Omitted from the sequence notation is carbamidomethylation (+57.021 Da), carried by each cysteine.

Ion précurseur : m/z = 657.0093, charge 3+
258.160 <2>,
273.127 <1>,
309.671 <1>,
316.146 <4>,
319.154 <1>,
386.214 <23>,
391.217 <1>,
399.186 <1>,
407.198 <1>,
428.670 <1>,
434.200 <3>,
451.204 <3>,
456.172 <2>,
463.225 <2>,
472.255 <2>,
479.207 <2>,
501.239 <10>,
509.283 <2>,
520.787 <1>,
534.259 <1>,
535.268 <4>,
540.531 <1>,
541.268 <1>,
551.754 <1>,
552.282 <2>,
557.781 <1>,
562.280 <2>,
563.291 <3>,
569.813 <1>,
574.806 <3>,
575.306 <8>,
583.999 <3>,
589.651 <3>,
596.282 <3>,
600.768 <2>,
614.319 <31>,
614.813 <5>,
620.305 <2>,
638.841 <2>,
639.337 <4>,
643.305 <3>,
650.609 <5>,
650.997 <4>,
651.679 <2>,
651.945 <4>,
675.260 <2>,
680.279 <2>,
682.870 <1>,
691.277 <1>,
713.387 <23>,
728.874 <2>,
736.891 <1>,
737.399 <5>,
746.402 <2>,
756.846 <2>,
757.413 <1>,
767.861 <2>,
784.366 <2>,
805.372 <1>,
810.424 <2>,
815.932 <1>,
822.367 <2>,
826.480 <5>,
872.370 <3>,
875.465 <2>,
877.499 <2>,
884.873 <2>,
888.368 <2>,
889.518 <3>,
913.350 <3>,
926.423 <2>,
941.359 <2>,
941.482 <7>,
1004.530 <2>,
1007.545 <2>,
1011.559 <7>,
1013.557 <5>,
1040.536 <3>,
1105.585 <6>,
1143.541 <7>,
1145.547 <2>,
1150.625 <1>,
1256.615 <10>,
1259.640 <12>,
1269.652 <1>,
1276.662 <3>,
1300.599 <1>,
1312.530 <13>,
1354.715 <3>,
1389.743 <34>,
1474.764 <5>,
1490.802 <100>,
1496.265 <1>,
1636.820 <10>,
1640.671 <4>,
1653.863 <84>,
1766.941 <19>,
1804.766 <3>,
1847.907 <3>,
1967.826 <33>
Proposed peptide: SDLYTLQHGQLVIDPNR (prob. 99%)
PTMs: none
Chemical formula: C86H137N25O28
Calculated monoisotopic mass: 1968.0065 Da
Share of listed intensity explained: 67%
From protein: UTP--glucose-1-phosphate uridylyltransferase (PDIGIT_LOCUS7501, A0A9W4UDY4)
Protein positions: 417-433
Species: Periconia digitata
Assignments: y(3) (386.214); y(4) (501.239); y(5) (614.319); y(6) (713.387); y(7) (826.480); y(9) (1011.559); y(10)++ (574.806); y(11) (1276.662); y(11)++ (638.841); y(12) (1389.743); y(13) (1490.802); y(14) (1653.863); y(15) (1766.941); y(15)+++ (589.651); y(16)++ (941.482); b(3) (316.146); b(4) (479.207); b(10) (1143.541); b(11) (1256.615); y(11)-NH3 (1259.640); y(13)-H2O++ (736.891); y(13)-NH3++ (737.399); y(14)-NH3 (1636.820); y(15)-NH3++ (875.465); b(11)-NH3++ (620.305); precursor-H2O+++ (650.997); int QHGQ (451.204)

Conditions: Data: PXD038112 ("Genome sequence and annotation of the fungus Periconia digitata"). The sample analysed here came from Periconia digitata. Proteomic data were generated to support genome annotation of the fungus Periconia digitata, grown in several liquid media. Mycelium proteins were extracted sequentially with different buffers and analysed by LC-MS/MS. Conditions of this sample: strain: Y3 (CNCM I-4278); material: mycelium. Proteins were cut into peptides with trypsin. Acquired on timsTOF Pro.